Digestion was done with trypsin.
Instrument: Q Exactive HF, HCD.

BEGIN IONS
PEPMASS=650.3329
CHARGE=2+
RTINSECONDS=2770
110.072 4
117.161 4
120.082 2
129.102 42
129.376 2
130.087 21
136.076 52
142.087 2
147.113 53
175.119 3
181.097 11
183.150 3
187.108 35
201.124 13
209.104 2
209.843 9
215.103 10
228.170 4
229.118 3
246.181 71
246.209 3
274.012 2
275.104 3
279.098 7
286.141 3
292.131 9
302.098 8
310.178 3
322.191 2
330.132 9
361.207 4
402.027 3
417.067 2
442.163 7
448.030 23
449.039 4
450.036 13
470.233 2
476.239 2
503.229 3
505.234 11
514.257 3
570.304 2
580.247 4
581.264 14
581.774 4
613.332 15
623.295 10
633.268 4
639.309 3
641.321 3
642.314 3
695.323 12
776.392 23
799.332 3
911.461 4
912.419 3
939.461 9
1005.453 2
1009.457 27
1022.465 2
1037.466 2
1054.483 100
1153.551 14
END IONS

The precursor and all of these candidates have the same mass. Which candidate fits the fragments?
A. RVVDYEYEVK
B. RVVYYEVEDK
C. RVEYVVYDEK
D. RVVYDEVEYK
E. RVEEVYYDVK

(E)
Count of matched b and y ions: 4 for A, 2 for B, 2 for C, 3 for D and 10 for E.

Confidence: very high, 99%
Annotated peaks:
129.102	y1-H2O
130.087	y1-NH3
136.076	Y immonium
147.113	y1
187.108	int. DV-CO
201.124	int. VE-CO
215.103	int. DV
228.170	y2-H2O
229.118	int. VE
246.181	y2
279.098	int. YD
361.207	y3
442.163	int. YYD
470.233	b7^2
514.257	b4
613.332	b5
641.321	parent-H2O^2
776.392	b6
911.461	a7
939.461	b7
1037.466	b8-NH3
1054.483	b8
1153.551	b9